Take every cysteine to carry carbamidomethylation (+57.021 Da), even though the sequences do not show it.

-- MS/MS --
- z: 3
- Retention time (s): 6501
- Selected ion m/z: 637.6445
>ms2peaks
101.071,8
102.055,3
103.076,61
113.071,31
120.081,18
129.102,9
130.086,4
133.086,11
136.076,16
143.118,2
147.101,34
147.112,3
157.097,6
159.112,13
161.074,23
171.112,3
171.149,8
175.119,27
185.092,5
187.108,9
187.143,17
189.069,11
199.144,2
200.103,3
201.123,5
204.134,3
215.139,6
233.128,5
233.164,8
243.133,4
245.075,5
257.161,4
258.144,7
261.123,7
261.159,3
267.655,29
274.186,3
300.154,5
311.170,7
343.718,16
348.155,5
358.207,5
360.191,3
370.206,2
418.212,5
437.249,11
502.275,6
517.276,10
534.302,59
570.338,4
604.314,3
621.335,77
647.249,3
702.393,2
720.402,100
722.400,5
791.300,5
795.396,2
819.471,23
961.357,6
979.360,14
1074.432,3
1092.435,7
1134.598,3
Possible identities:
- GMSGLEDSSDLVVSPYVR	near certain, 99%
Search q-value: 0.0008
Peak annotations:
- 175.12: y1
- 274.19: y2
- 437.25: y3
- 534.30: y4
- 267.66: y4++
- 621.34: y5
- 311.17: y5++
- 720.40: y6
- 819.47: y7
- 189.07: b2
- 979.36: b10
- 257.16: y2-NH3
- 517.28: y4-NH3
- 702.39: y6-H2O
- 961.36: b10-H2O
- 1074.43: b11-H2O
- 161.07: a2
- 143.12: internal GL-CO
- 157.10: internal SP-CO
- 159.11: internal VS-CO
- 171.11: internal GL
- 171.15: internal VV-CO
- 185.09: internal SP
- 187.11: internal VS
- 199.14: internal VV
- 215.14: internal LE-CO
- 233.13: internal PY-CO
- 243.13: internal LE
- 245.08: internal ED
- 258.14: internal SGL
- 261.12: internal PY
- 300.15: internal GLE
- 348.16: internal SPY
- 360.19: internal PYV
- 102.06: imm E
- 136.08: imm Y

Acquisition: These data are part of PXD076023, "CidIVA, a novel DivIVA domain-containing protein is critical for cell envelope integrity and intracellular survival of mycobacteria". Conditions of this sample: organism: Mycobacterium smegmatis; material: cell lysate immunoprecipitate; treatment: anti-FLAG pull-down; time: 12 h growth. Peptides were produced with trypsin as the protease. Fragmentation was carried out by HCD, with orbitrap as the instrument.